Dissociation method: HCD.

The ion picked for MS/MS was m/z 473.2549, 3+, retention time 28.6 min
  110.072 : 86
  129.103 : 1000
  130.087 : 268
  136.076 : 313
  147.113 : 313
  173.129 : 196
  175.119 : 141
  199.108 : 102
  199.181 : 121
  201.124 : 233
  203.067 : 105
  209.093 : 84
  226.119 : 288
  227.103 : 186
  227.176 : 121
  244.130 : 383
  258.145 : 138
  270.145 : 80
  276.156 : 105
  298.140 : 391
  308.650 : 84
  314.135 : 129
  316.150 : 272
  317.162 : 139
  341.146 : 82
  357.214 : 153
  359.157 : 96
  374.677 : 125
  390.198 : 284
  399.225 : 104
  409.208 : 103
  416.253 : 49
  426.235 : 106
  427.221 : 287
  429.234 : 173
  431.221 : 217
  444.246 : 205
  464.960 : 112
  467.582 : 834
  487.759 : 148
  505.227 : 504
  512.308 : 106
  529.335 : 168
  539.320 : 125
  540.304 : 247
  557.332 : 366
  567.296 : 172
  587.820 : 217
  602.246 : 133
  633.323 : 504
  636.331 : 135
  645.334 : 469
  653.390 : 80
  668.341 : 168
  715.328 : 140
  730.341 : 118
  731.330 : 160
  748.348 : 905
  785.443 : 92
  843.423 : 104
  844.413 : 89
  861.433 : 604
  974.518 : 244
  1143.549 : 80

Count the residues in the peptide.
The peptide is 12 residues long.

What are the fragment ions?
y1 +K	147.113
y2 +E	276.156
y3 +N	390.198
y4 +D	505.227
y5 +K	633.323
y5^2	317.162
y6 +D	748.348
y6^2	374.677
y7 +L	861.433
y7^2	431.221
y8 +L	974.518
y8^2	487.759
y10^2 +SL	587.820
y11^2 +D	645.334
b2 +KD	244.130
b4 +SL	444.246
b5 +L	557.332
b7 +LD	785.443
b11^2	636.331
y1-H2O	129.103
y1-NH3	130.087
y2-H2O	258.145
y5-NH3^2	308.650
y6-H2O	730.341
y6-NH3	731.330
y7-H2O	843.423
y7-NH3	844.413
b2-H2O	226.119
b2-NH3	227.103
b3-NH3	314.135
b4-H2O	426.235
b4-NH3	427.221
b5-H2O	539.320
b5-NH3	540.304
b6-NH3	653.390
a4	416.253
a5	529.335
precursor-NH3^3	467.582
internal-SL-CO	173.129
internal-LL-CO	199.181
internal-SL	201.124
internal-DS	203.067
internal-LL	227.176
internal-DSL-H2O	298.140
internal-DSL	316.150
internal-LDK	357.214
internal-DKD	359.157
internal-DSLL	429.234

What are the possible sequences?
  KDSLLLDKDNEK (99%)

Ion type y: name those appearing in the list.
y1, y2, y3, y4, y5, y6, y7, y8, y10 and y11.

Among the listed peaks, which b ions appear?
b2, b4, b5, b7 and b11.